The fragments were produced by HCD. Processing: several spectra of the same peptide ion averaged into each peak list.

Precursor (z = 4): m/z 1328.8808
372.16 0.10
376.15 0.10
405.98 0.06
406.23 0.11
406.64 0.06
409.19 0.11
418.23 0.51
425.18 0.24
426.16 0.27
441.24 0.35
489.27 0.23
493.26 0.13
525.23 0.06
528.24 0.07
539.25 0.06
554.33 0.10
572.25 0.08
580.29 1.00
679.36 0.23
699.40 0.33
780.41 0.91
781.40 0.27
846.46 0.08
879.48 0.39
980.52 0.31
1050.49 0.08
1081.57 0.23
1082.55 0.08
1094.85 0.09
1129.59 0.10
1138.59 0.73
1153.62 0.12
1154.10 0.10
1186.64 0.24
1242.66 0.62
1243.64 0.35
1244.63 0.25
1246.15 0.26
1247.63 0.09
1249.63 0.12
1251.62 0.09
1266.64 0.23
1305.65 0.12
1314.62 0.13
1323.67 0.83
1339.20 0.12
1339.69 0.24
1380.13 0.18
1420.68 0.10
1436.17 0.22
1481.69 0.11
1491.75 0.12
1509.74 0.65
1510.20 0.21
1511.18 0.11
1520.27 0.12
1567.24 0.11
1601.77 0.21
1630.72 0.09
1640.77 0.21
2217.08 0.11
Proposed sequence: NQVVLKVTNMDPADTATYYC(cam)ARDMIFNFYFDVWGQGTTVTVSSASTK
How sure: good, 90%
Monoisotopic mass: 5311.4941 Da
Intensity explained: 65%
Order taken from the database: N1-V4, K6-D11, A13-I25, F26-V32, A44-K47
Peak annotations: WGQ internal = 372.16, y4 = 406.23, FNF internal = 409.19, NFY internal = 425.18, YFD internal = 426.16, b4 = 441.24, y5 = 493.26, YFDV internal = 525.23, b5 = 554.33, FNFY internal = 572.25, y6 = 580.29, y7 = 679.36, y8 = 780.41, y9 = 879.48, y10 = 980.52, y11 = 1081.57, y12 = 1138.59, b11 = 1242.66, b11 isotope = 1243.64, b11 2nd isotope = 1244.63, y13-NH3 = 1249.63, y13 = 1266.64, y14-H2O = 1305.65, y14 = 1323.67, b12 = 1339.69, b25++ = 1436.17, y15-H2O = 1491.75, y15 = 1509.74